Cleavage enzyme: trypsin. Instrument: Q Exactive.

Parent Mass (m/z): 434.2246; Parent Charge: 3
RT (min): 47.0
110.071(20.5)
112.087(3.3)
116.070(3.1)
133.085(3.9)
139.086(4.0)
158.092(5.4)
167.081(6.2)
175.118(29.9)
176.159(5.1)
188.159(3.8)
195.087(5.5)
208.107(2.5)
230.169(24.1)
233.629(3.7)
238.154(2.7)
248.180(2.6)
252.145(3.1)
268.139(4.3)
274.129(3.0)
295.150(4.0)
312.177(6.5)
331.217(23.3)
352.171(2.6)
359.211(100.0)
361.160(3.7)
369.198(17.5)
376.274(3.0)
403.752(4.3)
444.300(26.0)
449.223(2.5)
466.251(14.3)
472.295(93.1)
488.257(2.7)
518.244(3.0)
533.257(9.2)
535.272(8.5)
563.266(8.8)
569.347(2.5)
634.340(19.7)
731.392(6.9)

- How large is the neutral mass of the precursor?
  First m/z − 1.00728, then × 3: 1299.652 Da.

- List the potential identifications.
  (+229.16)-ELPVS(+79.97)PGHR
Estimated probability: 99%

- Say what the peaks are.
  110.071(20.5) immonium H
112.087(3.3) immonium R-NH3
116.070(3.1) ?
133.085(3.9) ?
139.086(4.0) ?
158.092(5.4) y1-NH3
167.081(6.2) ?
175.118(29.9) y1
176.159(5.1) ?
188.159(3.8) ?
195.087(5.5) int. GH
208.107(2.5) ?
230.169(24.1) tag ion
233.629(3.7) y4^2
238.154(2.7) ?
248.180(2.6) ?
252.145(3.1) ?
268.139(4.3) y5-H3PO4^2
274.129(3.0) ?
295.150(4.0) y2-NH3
312.177(6.5) y2
331.217(23.3) a1
352.171(2.6) y3-NH3
359.211(100.0) b1
361.160(3.7) ?
369.198(17.5) y3
376.274(3.0) ?
403.752(4.3) ?
444.300(26.0) a2
449.223(2.5) y4-NH3
466.251(14.3) y4
472.295(93.1) b2
488.257(2.7) ?
518.244(3.0) ?
533.257(9.2) ?
535.272(8.5) y5-H3PO4
563.266(8.8) ?
569.347(2.5) b3
634.340(19.7) y6-H3PO4
731.392(6.9) y7-H3PO4

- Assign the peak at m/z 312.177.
  m/z 312.177 is identified as y2, representing the last 2 residues (HR), charge 1+.

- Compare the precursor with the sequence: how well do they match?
  The error is -1.5 ppm relative to the theoretical m/z of 434.2253.